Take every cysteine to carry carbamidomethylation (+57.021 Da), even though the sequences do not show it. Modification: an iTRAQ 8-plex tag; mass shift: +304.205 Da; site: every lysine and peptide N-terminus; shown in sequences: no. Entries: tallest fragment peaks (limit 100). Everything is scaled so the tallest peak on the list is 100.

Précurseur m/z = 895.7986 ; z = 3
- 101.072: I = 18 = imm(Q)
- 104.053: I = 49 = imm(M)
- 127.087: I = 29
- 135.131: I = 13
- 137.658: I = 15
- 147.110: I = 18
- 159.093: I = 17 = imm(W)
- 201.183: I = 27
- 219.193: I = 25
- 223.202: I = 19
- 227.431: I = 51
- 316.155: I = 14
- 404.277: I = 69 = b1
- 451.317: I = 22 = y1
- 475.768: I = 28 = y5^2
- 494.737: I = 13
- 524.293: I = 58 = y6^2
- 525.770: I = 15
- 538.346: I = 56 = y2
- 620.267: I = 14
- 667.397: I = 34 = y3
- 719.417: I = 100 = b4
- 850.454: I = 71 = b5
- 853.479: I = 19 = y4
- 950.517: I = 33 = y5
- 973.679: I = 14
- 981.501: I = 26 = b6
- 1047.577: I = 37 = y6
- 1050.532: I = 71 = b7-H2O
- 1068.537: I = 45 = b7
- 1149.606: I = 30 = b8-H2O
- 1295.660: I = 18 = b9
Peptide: VSLDMMSVQANTGPPWESK, probability 99%
Elemental formula: C103[13C]14H189N29[15N]2O36S2
Matched intensity: 75%
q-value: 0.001
Neutral mass: 2684.374 Da
Order not shown by the fragments: S2-D4, V8-Q9, A10-G13

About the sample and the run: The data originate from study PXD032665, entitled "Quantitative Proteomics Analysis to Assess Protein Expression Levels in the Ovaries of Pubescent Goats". Species sampled: Capra hircus. Experimental condition: strain: Anhui white goat; material: ovary; itraq mix: prepubertal and pubertal ovaries. Protease: trypsin. Instrument | Q Exactive HF.